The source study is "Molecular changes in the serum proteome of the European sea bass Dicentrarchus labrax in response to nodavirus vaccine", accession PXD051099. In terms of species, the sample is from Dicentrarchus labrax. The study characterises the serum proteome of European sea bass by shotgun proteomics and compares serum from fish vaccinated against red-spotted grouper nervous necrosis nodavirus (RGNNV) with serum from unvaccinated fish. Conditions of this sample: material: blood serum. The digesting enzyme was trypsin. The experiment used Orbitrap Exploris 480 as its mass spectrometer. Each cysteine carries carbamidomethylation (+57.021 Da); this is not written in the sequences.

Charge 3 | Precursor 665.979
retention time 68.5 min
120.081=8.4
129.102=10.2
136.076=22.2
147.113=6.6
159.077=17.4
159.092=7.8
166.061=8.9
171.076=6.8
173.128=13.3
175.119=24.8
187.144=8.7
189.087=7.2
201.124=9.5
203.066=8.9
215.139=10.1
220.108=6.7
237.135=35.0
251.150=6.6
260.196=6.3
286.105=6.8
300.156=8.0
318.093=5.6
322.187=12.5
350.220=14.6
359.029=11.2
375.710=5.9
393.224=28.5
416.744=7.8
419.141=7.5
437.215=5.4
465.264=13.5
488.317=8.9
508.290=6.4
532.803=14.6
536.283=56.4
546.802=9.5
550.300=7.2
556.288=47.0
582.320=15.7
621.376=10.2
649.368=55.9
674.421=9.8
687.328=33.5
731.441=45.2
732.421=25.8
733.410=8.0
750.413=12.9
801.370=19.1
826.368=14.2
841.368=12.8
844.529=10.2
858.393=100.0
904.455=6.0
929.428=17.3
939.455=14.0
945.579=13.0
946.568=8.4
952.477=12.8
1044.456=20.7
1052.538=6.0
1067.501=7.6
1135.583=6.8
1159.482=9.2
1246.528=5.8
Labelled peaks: 175.119 y1+ +R | 322.187 y2+ +F | 393.224 y3+ +A | 556.288 y4+ +Y | 687.328 y5+ +M | 801.370 y6+ +N | 858.393 y7+ +G | 929.428 y8+ +A | 1044.456 y9+ +N(+0.98) | 1159.482 y10+ +D | 237.135 b2+ +VH | 350.220 b3+ +L | 536.283 b5+ +DA | 649.368 b6+ +I | 750.413 b7+ +T | 375.710 b7++ | 952.477 b9+ +SD | 1067.501 b10+ +N(+0.98) | 841.368 y7-NH3+ | 508.290 a5+ | 621.376 a6+ | 171.076 internal TS-H2O | 187.144 internal IT-CO | 189.087 internal TS | 203.066 internal SD | 215.139 internal IT | 251.150 internal HL | 300.156 internal LDA | 318.093 internal SDN(+0.98) | 419.141 internal TSDN(+0.98) | 437.215 internal HLDA | 120.081 immonium F | 136.076 immonium Y
Peptide call: VHLDAITSDN(+0.98)AGNMYAFR - near certain, 99%
Mods: deamidation on N10
Molecular formula: C86H130N24O29S
Monoisotopic mass: 1994.9156 Da
Bonds covered: 15 of 17
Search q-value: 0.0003
Precursor neutral mass: 1994.915 Da